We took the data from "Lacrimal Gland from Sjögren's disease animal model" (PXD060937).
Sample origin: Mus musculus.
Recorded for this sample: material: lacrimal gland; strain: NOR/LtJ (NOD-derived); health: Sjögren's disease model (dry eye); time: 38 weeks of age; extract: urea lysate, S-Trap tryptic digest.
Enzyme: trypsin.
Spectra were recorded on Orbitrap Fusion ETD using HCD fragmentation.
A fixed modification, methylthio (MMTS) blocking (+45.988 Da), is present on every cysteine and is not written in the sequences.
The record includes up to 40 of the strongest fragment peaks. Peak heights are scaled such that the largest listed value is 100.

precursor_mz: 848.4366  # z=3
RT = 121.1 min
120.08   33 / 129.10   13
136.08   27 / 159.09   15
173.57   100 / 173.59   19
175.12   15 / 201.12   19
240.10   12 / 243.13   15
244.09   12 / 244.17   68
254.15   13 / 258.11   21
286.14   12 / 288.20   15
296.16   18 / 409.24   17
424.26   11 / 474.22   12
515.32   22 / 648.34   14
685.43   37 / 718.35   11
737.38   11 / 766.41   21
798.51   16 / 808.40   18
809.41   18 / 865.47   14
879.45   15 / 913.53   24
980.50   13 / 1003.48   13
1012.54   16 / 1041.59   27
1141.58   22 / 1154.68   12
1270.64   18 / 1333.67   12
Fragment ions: 244.17 (y2) | 515.32 (y5) | 685.43 (y7) | 798.51 (y8) | 913.53 (y9) | 1041.59 (y10) | 1154.68 (y11) | 474.22 (b5) | 718.35 (b7) | 1003.48 (b10) | 129.10 (y1-H2O) | 254.15 (b3-H2O) | 286.14 (int(LGD))
Leading candidate: ASLDSMLGDLEQELQDLGIATVPK
Chance of being right: 90%
Also possible: -
Mods: none
Molecular formula: C109H183N27O40S
Calculated monoisotopic mass: 2542.2836 Da
Precursor mass error: +1.7 ppm
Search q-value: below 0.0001
Residues whose order the peaks leave open: A1-S5, M6-L7, G8-L10, E11-E13, G18-I19, A20-V22, P23-K24